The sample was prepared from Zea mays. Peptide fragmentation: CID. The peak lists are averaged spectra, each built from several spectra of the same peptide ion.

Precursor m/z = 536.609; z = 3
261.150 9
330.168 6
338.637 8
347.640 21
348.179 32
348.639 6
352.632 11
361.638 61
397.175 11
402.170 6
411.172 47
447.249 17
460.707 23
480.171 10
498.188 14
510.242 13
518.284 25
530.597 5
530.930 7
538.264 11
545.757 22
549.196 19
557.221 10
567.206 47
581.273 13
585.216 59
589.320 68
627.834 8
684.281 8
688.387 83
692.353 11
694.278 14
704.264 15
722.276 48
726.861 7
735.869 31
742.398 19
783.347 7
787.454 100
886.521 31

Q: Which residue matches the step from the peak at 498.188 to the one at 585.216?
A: The match is serine (S): gap 87.028, residue mass 87.032.

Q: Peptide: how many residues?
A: 17 residues.

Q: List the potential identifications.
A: HSEGSSHVVVAAVSGGK 99%

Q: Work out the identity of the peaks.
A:
- y3, 261.15
- y4, 348.18
- y5, 447.25
- y6, 518.28
- y7, 589.32
- y8, 688.39
- y9, 787.45
- y10, 886.52
- y14^2+, 627.83
- y15^2+, 692.35
- y16^2+, 735.87
- b5, 498.19
- b6, 585.22
- b7, 722.28
- b7^2+, 361.64
- b8^2+, 411.17
- b9^2+, 460.71
- b10^2+, 510.24
- b11^2+, 545.76
- b12^2+, 581.27
- y4-18, 330.17
- y16-18^2+, 726.86
- b5-18, 480.17
- b6-18, 567.21
- b7-18, 704.26
- b7-18^2+, 352.63
- b8-18^2+, 402.17
- a6, 557.22
- a7, 694.28
- p-18^3+, 530.60
- p-17^3+, 530.93

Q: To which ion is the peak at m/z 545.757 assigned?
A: Ion: b11^2+. m/z: 545.757. Corresponds to the first 11 residues (HSEGSSHVVVA), charge 2+.

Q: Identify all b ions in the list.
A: b5, b6, b7, b8, b9, b10, b11 and b12.

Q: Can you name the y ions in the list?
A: y3, y4, y5, y6, y7, y8, y9, y10, y14, y15 and y16.

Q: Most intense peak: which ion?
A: The peak at m/z 787.454 belongs to y9, i.e. the last 9 residues (VVAAVSGGK), charge 1+.